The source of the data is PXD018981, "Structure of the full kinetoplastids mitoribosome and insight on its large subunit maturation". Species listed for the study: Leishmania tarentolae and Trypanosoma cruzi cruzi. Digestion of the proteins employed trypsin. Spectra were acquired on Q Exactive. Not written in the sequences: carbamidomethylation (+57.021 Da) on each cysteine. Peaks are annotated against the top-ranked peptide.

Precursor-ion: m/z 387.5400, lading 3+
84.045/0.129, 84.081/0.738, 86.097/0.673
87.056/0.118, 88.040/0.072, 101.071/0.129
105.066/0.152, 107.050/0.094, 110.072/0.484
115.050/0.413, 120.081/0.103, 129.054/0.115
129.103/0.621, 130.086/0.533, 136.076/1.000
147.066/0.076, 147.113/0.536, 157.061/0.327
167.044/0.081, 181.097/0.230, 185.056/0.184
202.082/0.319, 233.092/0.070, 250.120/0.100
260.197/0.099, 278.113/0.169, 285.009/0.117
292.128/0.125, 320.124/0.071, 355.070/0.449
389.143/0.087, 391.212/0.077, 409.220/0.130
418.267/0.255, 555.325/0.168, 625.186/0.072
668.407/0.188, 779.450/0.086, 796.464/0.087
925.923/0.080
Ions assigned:
147.113 → y1
260.197 → y2
418.267 → y4
555.325 → y5
668.407 → y6
796.464 → y7
202.082 → b2
129.103 → y1-H2O
130.086 → y1-NH3
779.450 → y7-NH3
185.056 → b2-NH3
250.120 → int. NY-CO
278.113 → int. NY
292.128 → int. YQ
409.220 → int. LHSA
84.045 → immonium Q-NH3
84.081 → immonium K-NH3
86.097 → immonium L/I
87.056 → immonium N
101.071 → immonium Q
110.072 → immonium H
136.076 → immonium Y
Call: SNYQLHSALK, high
Elemental formula: C51H81N15O16; Theoretical neutral mass: 1159.5986 Da; Bonds covered: 7 of 9; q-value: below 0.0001; Neutral mass: 1159.598 Da